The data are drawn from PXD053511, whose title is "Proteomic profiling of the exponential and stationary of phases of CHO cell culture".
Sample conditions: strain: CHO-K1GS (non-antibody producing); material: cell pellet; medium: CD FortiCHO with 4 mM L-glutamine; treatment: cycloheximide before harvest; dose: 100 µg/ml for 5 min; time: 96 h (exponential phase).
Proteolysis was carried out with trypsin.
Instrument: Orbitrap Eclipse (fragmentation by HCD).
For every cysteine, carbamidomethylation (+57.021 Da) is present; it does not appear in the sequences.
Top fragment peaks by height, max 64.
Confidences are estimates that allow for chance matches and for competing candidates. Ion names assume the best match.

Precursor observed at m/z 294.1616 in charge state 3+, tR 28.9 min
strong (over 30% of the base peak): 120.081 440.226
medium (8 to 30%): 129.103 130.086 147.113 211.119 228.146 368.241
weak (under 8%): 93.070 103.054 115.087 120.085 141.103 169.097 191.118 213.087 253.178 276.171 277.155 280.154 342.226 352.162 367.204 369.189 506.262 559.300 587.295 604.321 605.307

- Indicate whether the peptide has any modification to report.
  No modification to report.

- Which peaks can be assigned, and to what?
  120.081 -> immonium F; 129.103 -> y1-H2O; 130.086 -> y1-NH3; 147.113 -> y1; 191.118 -> a2; 213.087 -> internal PD; 228.146 -> internal AR; 276.171 -> y2-H2O; 277.155 -> y2-NH3; 367.204 -> y6^2; 369.189 -> internal RPD; 440.226 -> internal ARPD; 506.262 -> y4; 559.300 -> a5; 587.295 -> b5

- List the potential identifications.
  {"FARPDFK": "almost certain"}

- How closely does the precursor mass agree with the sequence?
  The m/z should be 294.1607 in theory, so the error is +3.0 ppm.